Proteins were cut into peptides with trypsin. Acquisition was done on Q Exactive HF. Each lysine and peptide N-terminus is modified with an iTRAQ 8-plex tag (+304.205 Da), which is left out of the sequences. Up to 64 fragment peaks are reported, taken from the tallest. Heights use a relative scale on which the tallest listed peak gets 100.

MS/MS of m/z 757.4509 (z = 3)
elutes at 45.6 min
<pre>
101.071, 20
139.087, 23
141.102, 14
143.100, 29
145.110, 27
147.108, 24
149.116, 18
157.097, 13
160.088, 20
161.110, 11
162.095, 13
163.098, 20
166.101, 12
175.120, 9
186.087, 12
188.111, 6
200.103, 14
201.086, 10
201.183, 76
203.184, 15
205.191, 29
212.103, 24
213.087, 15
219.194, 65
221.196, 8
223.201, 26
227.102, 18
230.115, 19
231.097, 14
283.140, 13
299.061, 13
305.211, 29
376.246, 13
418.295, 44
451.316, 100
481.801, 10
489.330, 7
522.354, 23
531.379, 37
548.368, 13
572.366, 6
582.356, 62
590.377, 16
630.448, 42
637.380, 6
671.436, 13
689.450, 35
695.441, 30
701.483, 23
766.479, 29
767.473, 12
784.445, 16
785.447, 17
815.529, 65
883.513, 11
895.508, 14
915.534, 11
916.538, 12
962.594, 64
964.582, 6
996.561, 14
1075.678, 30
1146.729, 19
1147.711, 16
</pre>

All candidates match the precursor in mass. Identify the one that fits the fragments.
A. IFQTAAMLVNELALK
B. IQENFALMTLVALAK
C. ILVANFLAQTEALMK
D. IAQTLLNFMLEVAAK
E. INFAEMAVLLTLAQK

(C)
Ion types: b and y; matched: 2 for A, 3 for B, 12 for C, 4 for D and 2 for E.

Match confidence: very high
Fragment annotation:
  101.071 immonium Q
  305.211 intact tag
  418.295 b1
  451.316 y1
  531.379 b2
  582.356 y2
  630.448 b3
  695.441 y3
  701.483 b4
  766.479 y4
  815.529 b5
  962.594 b6
  996.561 y6
  1075.678 b7
Probably co-isolated: ALTVPELTQQVFDAK, charge 3, m/z 756.77; its peaks: b2 489.330, y2 522.354, b3 590.377, y3 637.380, b4 689.450, y4 784.445, y5 883.513